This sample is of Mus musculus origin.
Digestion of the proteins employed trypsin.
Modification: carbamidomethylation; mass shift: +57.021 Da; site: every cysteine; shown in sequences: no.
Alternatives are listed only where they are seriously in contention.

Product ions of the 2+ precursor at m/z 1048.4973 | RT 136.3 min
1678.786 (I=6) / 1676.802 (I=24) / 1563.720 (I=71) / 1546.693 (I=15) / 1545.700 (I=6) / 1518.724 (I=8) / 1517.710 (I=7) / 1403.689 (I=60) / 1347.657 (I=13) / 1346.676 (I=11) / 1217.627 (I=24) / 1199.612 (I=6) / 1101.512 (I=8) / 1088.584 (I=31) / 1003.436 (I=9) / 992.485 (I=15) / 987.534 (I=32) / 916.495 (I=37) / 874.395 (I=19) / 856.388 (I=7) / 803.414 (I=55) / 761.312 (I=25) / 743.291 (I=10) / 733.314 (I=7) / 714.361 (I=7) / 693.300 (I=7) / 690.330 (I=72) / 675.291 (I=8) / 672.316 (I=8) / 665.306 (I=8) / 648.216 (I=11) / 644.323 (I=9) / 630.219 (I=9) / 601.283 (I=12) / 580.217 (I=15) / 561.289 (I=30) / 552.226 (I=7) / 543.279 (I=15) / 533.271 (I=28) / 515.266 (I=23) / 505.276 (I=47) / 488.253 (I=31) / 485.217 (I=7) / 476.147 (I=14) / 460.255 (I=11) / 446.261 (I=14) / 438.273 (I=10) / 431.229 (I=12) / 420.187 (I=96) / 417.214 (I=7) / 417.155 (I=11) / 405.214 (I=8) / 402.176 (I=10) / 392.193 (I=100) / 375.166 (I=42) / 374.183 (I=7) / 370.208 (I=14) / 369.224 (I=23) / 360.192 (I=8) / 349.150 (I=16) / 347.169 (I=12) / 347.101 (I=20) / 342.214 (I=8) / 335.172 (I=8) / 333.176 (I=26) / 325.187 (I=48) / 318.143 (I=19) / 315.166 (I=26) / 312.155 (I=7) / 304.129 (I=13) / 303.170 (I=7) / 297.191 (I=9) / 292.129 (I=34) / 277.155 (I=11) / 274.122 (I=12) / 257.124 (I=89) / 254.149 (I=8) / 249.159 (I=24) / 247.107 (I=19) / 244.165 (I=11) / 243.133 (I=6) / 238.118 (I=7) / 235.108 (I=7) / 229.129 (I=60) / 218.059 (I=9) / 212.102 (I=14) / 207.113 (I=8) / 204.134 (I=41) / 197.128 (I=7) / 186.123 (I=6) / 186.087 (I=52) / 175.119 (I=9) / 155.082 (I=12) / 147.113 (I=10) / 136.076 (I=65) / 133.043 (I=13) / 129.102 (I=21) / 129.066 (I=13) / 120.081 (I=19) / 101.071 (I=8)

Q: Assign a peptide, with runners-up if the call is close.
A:
1. GAGAYICGEETALIES[Formyl]IEGK, probability 90%

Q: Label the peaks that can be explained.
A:
147.113  y1
204.134  y2
333.176  y3
446.261  y4
561.289  y5
690.330  y6
803.414  y7
916.495  y8
987.534  y9
1088.584  y10
1217.627  y11
1346.676  y12
1403.689  y13
1563.720  y14
1676.802  y15
129.066  b2
186.087  b3
257.124  b4
420.187  b5
533.271  b6
693.300  b7
129.102  y1-H2O
186.123  y2-H2O
315.166  y3-H2O
543.279  y5-H2O
672.316  y6-H2O
1199.612  y11-H2O
1545.700  y14-H2O
1546.693  y14-NH3
402.176  b5-H2O
515.266  b6-H2O
675.291  b7-H2O
101.071  a2
229.129  a4
392.193  a5
505.276  a6
665.306  a7
207.113  AY-CO internal
218.059  CG internal
235.108  AY internal
243.133  IE internal
249.159  YI-CO internal
274.122  IC internal
277.155  YI internal
292.129  GAY internal
347.101  CGE internal
405.214  GAYI internal
476.147  CGEE internal
133.043  Imm-C(cam)
136.076  Imm-Y

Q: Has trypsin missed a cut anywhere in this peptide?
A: None.

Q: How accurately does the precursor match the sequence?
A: By calculation the m/z is 1048.4963, which means an error of +1.0 ppm.

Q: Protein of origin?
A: NADH dehydrogenase [ubiquinone] flavoprotein 1, mitochondrial (Ndufv1, Q91YT0), residues 200 to 219.